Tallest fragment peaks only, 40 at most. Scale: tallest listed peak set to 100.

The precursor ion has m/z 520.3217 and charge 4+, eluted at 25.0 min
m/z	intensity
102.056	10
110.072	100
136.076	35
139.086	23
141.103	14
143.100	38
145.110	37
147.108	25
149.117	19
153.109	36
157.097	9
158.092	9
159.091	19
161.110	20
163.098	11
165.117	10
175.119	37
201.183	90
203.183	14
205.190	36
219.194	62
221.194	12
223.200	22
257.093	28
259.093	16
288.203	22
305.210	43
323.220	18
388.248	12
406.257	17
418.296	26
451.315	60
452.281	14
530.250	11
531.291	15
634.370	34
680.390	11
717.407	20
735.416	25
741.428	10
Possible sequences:
  (itraq8)-TLDTLEAFK(itraq8)K(itraq8) (prob. 90%)
Molecular formula: C74[13C]21H160N21[15N]3O26 | Calculated monoisotopic mass: 2077.2551 Da | Share of listed intensity explained: 19% | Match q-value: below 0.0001 | Precursor neutral mass: 2077.258 Da | Stretches of unproven order: L2-D3, L5-K9
Explained peaks: [(102.056, "imm. E"), (305.210, "whole tag"), (406.257, "b1"), (451.315, "y1"), (634.370, "b3"), (717.407, "b4-18"), (735.416, "b4")]

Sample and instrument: Sampled organism(s): Acanthochromis polyacanthus. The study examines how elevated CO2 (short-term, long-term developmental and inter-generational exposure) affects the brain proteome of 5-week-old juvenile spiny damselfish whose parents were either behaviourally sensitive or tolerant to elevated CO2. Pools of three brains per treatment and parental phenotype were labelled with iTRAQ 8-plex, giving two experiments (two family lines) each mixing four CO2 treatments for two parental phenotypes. Conditions of this sample: material: whole brain; time: juvenile, 5 weeks old; extract: protein, tryptic peptides, SCX fractionated; mixed channels: control and elevated CO2 (short-term, long-term, inter-generational) for sensitive and tolerant parental phenotypes. The proteins underwent trypsin digestion. Measurements were performed with Q Exactive HF as the instrument.